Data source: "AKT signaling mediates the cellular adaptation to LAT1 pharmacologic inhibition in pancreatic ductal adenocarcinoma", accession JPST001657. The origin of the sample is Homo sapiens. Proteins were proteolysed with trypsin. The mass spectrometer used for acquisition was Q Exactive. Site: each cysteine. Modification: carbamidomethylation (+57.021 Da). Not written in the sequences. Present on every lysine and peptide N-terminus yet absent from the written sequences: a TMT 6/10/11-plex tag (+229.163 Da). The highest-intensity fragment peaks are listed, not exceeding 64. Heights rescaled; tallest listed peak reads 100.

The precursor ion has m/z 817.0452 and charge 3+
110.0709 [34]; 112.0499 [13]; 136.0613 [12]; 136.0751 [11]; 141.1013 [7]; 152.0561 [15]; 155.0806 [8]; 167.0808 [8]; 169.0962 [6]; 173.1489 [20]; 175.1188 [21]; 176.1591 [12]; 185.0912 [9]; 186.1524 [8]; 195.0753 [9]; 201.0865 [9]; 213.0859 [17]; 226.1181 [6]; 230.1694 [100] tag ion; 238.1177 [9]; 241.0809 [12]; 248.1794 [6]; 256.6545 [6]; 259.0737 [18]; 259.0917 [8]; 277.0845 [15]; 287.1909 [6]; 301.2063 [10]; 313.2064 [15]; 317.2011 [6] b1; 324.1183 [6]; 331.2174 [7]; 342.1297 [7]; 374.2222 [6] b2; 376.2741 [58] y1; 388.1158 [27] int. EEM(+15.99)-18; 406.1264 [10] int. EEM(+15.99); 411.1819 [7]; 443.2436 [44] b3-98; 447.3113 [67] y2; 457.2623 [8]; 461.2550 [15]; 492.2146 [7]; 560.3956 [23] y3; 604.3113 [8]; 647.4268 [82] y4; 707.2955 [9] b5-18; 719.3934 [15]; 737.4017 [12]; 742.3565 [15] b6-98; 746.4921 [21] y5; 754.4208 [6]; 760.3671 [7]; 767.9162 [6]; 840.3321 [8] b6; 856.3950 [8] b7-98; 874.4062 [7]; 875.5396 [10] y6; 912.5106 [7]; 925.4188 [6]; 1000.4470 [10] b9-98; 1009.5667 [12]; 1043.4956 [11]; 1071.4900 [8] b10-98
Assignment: SGS(+79.97)PSDNSGAEEM(+15.99)EVSLAK
Probability: 0.40
Other contenders: SGSPSDNS(+79.97)GAEEM(+15.99)EVSLAK [0.35]; SGSPS(+79.97)DNSGAEEM(+15.99)EVSLAK [0.20]
Protein match: RAC-alpha serine/threonine-protein kinase (AKT1, P31749)
Position in protein: 122-140
Organism: Homo sapiens
Observed mass: 2448.114 Da